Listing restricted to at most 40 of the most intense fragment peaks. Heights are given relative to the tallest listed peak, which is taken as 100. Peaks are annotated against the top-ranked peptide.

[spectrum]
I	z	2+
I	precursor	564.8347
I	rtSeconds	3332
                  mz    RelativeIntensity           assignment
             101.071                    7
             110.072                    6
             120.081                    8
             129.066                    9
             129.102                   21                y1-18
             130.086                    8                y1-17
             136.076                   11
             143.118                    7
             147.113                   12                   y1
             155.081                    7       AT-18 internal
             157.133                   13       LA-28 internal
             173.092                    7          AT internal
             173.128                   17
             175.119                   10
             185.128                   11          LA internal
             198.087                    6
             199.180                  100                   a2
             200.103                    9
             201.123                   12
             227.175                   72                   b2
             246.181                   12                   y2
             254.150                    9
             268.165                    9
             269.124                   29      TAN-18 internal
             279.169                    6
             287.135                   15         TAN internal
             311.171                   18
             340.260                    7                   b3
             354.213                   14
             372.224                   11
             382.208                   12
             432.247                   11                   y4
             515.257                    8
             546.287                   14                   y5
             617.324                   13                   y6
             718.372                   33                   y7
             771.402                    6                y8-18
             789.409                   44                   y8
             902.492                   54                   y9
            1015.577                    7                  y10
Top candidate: ILLATANGEVK
Match confidence: near certain, 99%
Modified residues: none; Bond coverage: 9 of 10; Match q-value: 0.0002; Species: Chlorella vulgaris

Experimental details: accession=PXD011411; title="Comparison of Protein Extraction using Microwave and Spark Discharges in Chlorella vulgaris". The sample derives from Chlorella vulgaris. Experimental condition: material: whole cells; treatment: spark discharge; extract: pellet; time: directly processed. Proteins were digested with trypsin. Instrument: Q Exactive; fragmentation: HCD.